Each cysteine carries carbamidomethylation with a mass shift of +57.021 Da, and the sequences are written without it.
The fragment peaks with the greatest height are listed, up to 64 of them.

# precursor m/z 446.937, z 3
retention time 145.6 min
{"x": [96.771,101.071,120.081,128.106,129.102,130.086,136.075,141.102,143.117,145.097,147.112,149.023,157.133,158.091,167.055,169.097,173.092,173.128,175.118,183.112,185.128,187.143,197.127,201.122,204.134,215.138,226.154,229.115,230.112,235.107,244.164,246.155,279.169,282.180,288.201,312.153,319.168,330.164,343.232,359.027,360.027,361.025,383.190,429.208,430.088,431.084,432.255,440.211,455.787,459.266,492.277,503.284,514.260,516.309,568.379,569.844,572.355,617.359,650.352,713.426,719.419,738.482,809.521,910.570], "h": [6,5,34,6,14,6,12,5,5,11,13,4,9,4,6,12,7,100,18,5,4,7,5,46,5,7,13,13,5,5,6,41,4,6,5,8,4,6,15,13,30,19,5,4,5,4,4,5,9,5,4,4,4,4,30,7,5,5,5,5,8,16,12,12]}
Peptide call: SIDLTAGIPKPVK
P(correct): 98%
Mods: none
Intensity explained: 43%
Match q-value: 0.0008
Observed mass: 1337.789 Da
Termini: one end was not made by the enzyme
Stretches of unproven order: S1-I2, D3-L4, G7-I8, P9-K10, P11-V12
Ion assignments: y1-18 at 129.102, y1-17 at 130.086, y1 at 147.112, a2 at 173.128, b2-18 at 183.112, b2 at 201.122, internal TAG at 230.112, internal DLT-18 at 312.153, internal DLT at 330.164, y3 at 343.232, y9^2 at 455.787, y5 at 568.379, y11^2 at 569.844, y7 at 738.482, y8 at 809.521, y9 at 910.570

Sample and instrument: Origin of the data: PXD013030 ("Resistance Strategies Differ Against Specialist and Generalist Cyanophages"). Recorded for this sample: organism: Synechococcus; treatment: cyanophage infection. Peptides were generated by digestion with trypsin. Data were collected with HCD fragmentation on Q Exactive.